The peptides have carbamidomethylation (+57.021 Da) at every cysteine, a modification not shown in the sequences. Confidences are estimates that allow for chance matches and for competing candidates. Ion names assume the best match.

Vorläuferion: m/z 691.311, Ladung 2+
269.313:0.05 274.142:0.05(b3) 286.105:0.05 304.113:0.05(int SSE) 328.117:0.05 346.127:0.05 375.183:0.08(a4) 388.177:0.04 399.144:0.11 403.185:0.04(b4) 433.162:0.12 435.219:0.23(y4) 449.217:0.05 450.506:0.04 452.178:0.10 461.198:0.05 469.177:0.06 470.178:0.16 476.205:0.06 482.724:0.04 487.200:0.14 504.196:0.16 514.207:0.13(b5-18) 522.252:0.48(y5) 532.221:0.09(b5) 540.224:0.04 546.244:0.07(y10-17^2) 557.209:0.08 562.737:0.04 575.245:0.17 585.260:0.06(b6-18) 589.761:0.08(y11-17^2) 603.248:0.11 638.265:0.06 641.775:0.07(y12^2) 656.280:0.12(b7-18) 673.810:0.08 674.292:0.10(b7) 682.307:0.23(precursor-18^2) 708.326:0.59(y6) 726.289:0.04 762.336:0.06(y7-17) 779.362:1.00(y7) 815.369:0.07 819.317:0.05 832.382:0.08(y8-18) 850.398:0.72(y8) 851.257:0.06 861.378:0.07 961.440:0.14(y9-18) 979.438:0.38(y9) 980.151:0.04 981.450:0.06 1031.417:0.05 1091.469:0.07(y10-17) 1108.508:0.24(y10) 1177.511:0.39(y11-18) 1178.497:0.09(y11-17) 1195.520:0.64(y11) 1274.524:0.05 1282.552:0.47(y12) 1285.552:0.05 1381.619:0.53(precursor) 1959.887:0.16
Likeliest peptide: VSSEEAAWSSNSK
How sure: 99%
Chemical formula: C57H88N16O24; Share of listed intensity explained: 73%; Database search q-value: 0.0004

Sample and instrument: Protease for the digest: trypsin. The mass spectrometer used for acquisition was timsTOF Pro.